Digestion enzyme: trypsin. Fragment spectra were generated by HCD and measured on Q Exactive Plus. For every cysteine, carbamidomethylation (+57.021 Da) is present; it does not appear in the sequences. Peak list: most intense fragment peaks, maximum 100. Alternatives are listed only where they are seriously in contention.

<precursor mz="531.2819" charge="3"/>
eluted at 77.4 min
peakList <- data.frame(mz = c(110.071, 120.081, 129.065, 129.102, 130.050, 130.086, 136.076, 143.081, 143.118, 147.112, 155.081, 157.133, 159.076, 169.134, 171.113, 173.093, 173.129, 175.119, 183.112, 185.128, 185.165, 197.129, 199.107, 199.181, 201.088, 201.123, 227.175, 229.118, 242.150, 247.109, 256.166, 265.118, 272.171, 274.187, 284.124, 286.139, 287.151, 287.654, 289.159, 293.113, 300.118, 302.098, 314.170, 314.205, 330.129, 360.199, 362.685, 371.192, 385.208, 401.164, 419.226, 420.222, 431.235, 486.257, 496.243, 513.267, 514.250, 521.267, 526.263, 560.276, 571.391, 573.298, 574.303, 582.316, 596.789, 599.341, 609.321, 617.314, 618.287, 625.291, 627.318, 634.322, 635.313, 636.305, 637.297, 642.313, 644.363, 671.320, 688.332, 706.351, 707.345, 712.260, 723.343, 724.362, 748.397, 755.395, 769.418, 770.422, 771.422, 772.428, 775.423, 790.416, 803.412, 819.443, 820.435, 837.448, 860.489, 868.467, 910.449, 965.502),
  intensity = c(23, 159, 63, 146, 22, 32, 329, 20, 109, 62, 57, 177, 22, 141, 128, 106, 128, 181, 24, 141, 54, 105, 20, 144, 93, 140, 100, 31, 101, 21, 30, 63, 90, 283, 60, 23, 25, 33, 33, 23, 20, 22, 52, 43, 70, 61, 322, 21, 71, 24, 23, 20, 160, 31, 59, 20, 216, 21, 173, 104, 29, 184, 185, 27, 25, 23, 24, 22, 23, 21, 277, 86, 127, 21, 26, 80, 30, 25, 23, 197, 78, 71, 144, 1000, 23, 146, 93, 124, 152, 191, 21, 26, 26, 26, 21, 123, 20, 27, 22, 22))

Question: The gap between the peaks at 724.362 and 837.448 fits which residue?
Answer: That is a gap of 113.086, so it matches leucine or isoleucine (L/I) (residue mass 113.084).

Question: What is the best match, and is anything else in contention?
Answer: LAAEELQLPTSTYR, 0.99

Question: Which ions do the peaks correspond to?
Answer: y1 at 175.119 | y4 at 526.263 | y6 at 724.362 | y6++ at 362.685 | y7 at 837.448 | y7++ at 419.226 | y8 at 965.502 | b2 at 185.128 | b3 at 256.166 | b4 at 385.208 | b5 at 514.250 | b7 at 755.395 | y6-H2O at 706.351 | y7-H2O at 819.443 | b5-H2O at 496.243 | b6-H2O at 609.321 | a2 at 157.133 | a5 at 486.257 | internal AA at 143.081 | internal PT-CO at 171.113 | internal AE-CO at 173.093 | internal PT at 199.107 | internal AE at 201.088 | internal LQ at 242.150 | internal TY-H2O at 247.109 | internal TY at 265.118 | internal PTS at 286.139 | internal AEE at 330.129 | internal ELQ at 371.192 | internal AAEE at 401.164 | immonium Y at 136.076

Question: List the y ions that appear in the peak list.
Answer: y1, y4, y6, y7 and y8.